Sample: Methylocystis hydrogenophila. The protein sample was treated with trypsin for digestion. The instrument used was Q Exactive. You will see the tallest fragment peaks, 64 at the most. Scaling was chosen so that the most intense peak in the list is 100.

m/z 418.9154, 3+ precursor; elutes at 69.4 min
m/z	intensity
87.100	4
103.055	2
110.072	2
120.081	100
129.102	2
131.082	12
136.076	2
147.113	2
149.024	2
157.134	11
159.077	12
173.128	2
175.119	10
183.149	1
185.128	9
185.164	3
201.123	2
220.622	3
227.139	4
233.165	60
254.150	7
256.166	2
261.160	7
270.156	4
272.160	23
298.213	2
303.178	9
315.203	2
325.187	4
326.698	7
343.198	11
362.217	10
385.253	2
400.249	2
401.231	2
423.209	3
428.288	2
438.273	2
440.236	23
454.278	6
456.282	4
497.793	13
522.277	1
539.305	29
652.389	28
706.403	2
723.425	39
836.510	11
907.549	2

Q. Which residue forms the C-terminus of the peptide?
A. Arginine, written R.

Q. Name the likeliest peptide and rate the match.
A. FISALALVHQR
Reliability: 0.99

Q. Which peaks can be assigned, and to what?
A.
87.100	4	?
103.055	2	?
110.072	2	immonium H
120.081	100	immonium F
129.102	2	?
131.082	12	SA-28 internal
136.076	2	?
147.113	2	?
149.024	2	?
157.134	11	AL-28 internal
159.077	12	SA internal
173.128	2	IS-28 internal
175.119	10	y1
183.149	1	?
185.128	9	AL internal
185.164	3	?
201.123	2	IS internal
220.622	3	y3^2+
227.139	4	?
233.165	60	a2
254.150	7	ISA-18 internal
256.166	2	ALA internal
261.160	7	b2
270.156	4	y4^2+
272.160	23	ISA internal
298.213	2	LAL internal
303.178	9	y2
315.203	2	?
325.187	4	?
326.698	7	y5^2+
343.198	11	SALA internal
362.217	10	y6^2+
385.253	2	?
400.249	2	?
401.231	2	?
423.209	3	y3-17
428.288	2	?
438.273	2	?
440.236	23	y3
454.278	6	y8^2+
456.282	4	?
497.793	13	y9^2+
522.277	1	y4-17
539.305	29	y4
652.389	28	y5
706.403	2	y6-17
723.425	39	y6
836.510	11	y7
907.549	2	y8

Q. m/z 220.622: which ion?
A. Ion y3^2+ is the peak at m/z 220.622: the last 3 residues (HQR), charge 2+.

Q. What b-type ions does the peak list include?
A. b2.